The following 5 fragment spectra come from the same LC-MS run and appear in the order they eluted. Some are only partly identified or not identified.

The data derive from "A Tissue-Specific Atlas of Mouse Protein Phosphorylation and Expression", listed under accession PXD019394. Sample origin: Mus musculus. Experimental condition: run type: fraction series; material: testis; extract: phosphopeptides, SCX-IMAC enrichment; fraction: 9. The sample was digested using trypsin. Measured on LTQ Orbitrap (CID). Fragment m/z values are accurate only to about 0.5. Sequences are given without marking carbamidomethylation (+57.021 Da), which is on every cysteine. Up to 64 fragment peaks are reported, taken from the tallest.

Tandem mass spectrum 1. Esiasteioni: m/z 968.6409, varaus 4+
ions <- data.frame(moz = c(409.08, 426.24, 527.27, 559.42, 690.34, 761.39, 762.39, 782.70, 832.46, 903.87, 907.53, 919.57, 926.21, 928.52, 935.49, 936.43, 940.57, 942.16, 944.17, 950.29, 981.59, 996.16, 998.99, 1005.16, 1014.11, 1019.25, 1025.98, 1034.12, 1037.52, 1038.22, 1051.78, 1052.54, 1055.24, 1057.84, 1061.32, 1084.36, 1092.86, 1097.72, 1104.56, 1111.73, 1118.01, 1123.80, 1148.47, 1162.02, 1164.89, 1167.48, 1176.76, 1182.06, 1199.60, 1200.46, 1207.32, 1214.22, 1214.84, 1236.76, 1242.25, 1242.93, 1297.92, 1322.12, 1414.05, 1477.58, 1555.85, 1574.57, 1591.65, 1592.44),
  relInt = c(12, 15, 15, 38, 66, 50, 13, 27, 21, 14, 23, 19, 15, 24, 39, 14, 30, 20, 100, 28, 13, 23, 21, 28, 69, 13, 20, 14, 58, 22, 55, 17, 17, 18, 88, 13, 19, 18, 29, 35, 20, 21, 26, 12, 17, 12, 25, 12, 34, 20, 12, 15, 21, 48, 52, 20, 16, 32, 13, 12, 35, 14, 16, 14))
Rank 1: MVIEEVENS[+79.9663]GDEGGKGS[+79.9663]ADEREDGGSDEAAMGNIQK with an M+1 precursor
Est. probability: 45%
Alternative assignments: MVIEEVENS[+79.9663]GDEGGKGSADEREDGGS[+79.9663]DEAAMGNIQK with an M+1 precursor 20%; MVIEEVENSGDEGGKGS[+79.9663]ADEREDGGS[+79.9663]DEAAMGNIQK with an M+1 precursor 10%; MVIEEVEN[+0.9840]S[+79.9663]GDEGGKGS[+79.9663]ADEREDGGSDEAAMGNIQK 10%
Taxon: Mus musculus
Peak assignments, assuming the first: y5+ 559.42, y6+ 690.34, y7+ 761.39, y7+ isotope 762.39, y22+++ 782.70, y8+ 832.46, p-H3PO4++++ 944.17, b28+++ 1014.11, b29+++ 1037.52, b30+++ 1061.32, b20++ 1097.72, b33+++ 1162.02, y33+++ 1176.76, b34+++ 1199.60, b35+++ 1242.25, b23++ 1297.92, b29++ 1555.85

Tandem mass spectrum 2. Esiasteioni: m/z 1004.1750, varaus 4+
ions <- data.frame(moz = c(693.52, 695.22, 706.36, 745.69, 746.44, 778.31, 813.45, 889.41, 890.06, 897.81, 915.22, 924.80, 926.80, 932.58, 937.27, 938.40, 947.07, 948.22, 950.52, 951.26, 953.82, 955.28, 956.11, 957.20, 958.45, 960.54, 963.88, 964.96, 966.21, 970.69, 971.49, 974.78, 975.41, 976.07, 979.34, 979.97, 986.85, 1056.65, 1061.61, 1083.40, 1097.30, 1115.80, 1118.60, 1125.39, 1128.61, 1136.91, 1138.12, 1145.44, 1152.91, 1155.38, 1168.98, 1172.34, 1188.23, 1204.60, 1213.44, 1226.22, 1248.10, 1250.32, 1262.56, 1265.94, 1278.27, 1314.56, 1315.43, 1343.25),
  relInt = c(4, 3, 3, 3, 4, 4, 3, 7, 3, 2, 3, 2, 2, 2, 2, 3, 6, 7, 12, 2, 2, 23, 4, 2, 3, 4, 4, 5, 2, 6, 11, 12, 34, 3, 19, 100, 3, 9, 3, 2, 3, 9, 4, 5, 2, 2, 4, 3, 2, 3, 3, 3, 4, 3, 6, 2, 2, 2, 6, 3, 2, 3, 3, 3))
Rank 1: LPSSTDKEVVDTLS[+79.9663]NGS[+79.9663]ETDGDDTPRDISDMTPDSR with an M+1 precursor
Est. probability: 25%
Alternative assignments: LPS[+79.9663]STDKEVVDTLSNGS[+79.9663]ETDGDDTPRDISDMTPDSR with an M+1 precursor 10%; LPSSTDKEVVDTLS[+79.9663]N[+0.9840]GS[+79.9663]ETDGDDTPRDISDMTPDSR 10%; LPSSTDKEVVDTLS[+79.9663]NGSET[+79.9663]DGDDTPRDISDMTPDSR with an M+1 precursor 10%
Peak assignments, assuming the first: y6+ 706.36, p-H3PO4++++ 979.34, b10+ 1056.65

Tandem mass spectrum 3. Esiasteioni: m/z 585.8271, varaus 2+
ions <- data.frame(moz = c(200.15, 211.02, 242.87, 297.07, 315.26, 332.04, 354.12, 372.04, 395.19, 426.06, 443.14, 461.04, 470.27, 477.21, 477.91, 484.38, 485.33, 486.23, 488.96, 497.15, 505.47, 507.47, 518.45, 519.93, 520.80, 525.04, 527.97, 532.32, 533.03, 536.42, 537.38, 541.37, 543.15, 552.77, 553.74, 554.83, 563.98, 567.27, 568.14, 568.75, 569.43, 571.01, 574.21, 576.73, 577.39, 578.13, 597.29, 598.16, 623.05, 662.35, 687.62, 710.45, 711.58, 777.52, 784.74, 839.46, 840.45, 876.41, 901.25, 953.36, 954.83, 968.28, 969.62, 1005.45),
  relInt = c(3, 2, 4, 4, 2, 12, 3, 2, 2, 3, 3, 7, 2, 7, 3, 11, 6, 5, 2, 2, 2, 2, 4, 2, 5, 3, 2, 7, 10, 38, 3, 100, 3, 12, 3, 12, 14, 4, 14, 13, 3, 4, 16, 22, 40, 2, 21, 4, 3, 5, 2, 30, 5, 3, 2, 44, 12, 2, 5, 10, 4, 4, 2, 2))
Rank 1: IRVDILENQA
Est. probability: 99%
Alternative assignments: none found
Modified residues: none; Theoretical neutral mass: 1169.6404 Da; Explained intensity: 52%; Termini: one end was not made by the enzyme
Peak assignments: y3+ 332.04, y4-H2O+ 443.14, y4+ 461.04, b4+ 484.38, b9++ 541.37, y5+ 574.21, p-H2O++ 576.73, b5+ 597.29, b5+ isotope 598.16, b6+ 710.45, b6+ isotope 711.58, b7+ 839.46, b7+ isotope 840.45, y8+ 901.25, b8+ 953.36

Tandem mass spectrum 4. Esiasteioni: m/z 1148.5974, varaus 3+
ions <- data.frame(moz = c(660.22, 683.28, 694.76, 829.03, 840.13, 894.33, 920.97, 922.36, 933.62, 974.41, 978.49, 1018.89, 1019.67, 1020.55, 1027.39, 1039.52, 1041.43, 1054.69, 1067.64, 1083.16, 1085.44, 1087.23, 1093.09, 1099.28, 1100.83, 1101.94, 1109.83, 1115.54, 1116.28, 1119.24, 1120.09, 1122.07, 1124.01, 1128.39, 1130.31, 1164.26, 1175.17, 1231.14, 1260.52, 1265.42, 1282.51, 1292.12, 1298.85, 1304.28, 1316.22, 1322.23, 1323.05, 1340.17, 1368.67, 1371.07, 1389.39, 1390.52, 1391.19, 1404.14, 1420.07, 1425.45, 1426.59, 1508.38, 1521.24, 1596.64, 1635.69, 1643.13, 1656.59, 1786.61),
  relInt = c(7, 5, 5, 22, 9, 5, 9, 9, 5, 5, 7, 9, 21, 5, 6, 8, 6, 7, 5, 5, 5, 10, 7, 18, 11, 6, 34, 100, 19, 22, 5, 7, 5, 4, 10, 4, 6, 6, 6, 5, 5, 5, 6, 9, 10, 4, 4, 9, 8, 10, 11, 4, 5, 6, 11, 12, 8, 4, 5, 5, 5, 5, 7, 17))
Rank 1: VGGPLAVLGPS[+79.9663]RSSEDLAGPLPSSVPSSTTSSKPK with an M+1 precursor
Est. probability: 30%
Alternative assignments: VGGPLAVLGPSRS[+79.9663]SEDLAGPLPSSVPSSTTSSKPK with an M+1 precursor 30%; VGGPLAVLGPSRSS[+79.9663]EDLAGPLPSSVPSSTTSSKPK with an M+1 precursor 25%
Taxon: Mus musculus
Peak assignments, assuming the first: y17++ 829.03, y19++ 920.97, y9+ or b19++ 922.36, b21-NH3++ or b21-H2O++ 1018.89, y10+ 1019.67, y10+ isotope 1020.55, p-H3PO4+++ 1115.54, b23++ 1119.24, y23++ 1130.31, b14-H3PO4+ 1260.52, b27++ 1304.28, y26++ 1340.17, y27++ 1368.67, y14+ or b29-H2O++ 1389.39, y28++ or y29-H3PO4++ 1425.45, y17+ 1656.59, b18+ 1786.61

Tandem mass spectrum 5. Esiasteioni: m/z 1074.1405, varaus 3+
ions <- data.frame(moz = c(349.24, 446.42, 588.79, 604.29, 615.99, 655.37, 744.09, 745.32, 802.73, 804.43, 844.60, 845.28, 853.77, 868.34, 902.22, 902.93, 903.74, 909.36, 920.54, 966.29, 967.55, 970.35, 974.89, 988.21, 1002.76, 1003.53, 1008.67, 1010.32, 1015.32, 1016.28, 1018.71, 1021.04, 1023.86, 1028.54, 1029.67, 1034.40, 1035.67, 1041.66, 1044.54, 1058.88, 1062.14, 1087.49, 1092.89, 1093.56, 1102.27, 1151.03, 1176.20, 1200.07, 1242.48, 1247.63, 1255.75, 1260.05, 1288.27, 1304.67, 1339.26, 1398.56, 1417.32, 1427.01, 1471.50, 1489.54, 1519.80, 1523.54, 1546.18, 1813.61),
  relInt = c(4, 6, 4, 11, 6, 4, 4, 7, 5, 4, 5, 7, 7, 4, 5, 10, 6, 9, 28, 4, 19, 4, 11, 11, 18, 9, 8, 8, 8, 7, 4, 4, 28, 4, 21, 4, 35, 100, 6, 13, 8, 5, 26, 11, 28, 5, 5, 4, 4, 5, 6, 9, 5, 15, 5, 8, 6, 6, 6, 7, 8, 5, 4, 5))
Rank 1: HQVRT[+79.9663]PS[+79.9663]PLALEDTVELSS[+79.9663]PPLS[+79.9663]PTTK
Est. probability: 90%
Alternative assignments: none found
Modified residues: phosphorylation on T5, phosphorylation on S7, phosphorylation on S19 and phosphorylation on S23; Theoretical neutral mass: 3219.3944 Da; Explained intensity: 54%; Taxon: Mus musculus
Peak assignments: y3+ 349.24, y4+ 446.42, b9++ 588.79, b5-H3PO4+ 604.29, b12++ 745.32, b14-H3PO4++ 804.43, b7-H3PO4+ 868.34, b15++ 902.93, y8+ 920.54, b7+ 966.29, b16++ 967.55, b17-H3PO4++ 974.89, b17-H2O++ or b17-NH3++ 1015.32, b18-H3PO4++ 1018.71, b17++ 1023.86, p-H3PO4+++ 1041.66, b18-H2O++ or b18-NH3++ 1058.88, y9+ 1087.49, b19-H3PO4++ 1102.27, b10+ 1247.63, b22-H3PO4++ 1255.75, y22++ 1260.05, b22++ 1304.67, b23-H3PO4++ 1339.26, y12-H2O+ 1398.56, b12+ 1489.54